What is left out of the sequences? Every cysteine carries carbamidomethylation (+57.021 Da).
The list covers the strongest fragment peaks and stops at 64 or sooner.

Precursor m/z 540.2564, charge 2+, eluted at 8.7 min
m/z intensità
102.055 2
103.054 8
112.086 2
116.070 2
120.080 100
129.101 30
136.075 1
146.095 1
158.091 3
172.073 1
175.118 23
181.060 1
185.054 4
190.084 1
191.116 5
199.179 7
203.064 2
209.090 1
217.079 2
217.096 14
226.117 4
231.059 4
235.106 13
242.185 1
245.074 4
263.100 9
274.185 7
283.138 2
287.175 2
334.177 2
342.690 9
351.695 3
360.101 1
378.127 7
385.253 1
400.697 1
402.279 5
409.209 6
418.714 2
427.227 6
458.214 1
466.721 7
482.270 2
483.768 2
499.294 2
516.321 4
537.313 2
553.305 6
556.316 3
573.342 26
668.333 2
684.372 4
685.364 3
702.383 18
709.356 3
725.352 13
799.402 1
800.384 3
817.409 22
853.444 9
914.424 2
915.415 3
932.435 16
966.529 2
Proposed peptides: {"FDDEGNKVR": "99%"}
Mods: none | Intensity explained: 70% | Bonds covered: 8 of 8 | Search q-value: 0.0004 | From protein: Large ribosomal subunit protein uL24 (rplX, Q9L0C9) | Order taken from the database: none
Explained peaks: 120.080 (F immonium); 573.342 (y5); 175.118 (y1); 817.409 (y7); 702.383 (y6); 932.435 (y8); 235.106 (a2); 342.690 (y6-H2O²⁺); 263.100 (b2); 274.185 (y2); 378.127 (b3); 466.721 (y8²⁺); 409.209 (y7²⁺); 402.279 (y3); 516.321 (y4); 231.059 (int. DD); 684.372 (y6-H2O); 245.074 (int. DE); 556.316 (y5-NH3); 351.695 (y6²⁺); 800.384 (y7-NH3); 158.091 (y1-NH3); 915.415 (y8-NH3); 217.079 (int. DE-CO); 914.424 (y8-H2O); 203.064 (int. DD-CO); 287.175 (y5²⁺); 102.055 (E immonium); 499.294 (y4-NH3); 112.086 (R-NH3 immonium); 385.253 (y3-NH3); 799.402 (y7-H2O); 360.101 (int. DDE); 400.697 (y7-NH3²⁺)

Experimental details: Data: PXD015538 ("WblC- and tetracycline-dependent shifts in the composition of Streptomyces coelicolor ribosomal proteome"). Sample: Streptomyces coelicolor A3(2). The sample: strain: A3(2); material: 70S ribosome fraction; genotype: wblC deletion mutant; treatment: tetracycline; dose: 0.25 µg/ml; time: 2 h. Digestion enzyme: trypsin. Mass spectrometer: Q Exactive. Fragmentation method: HCD.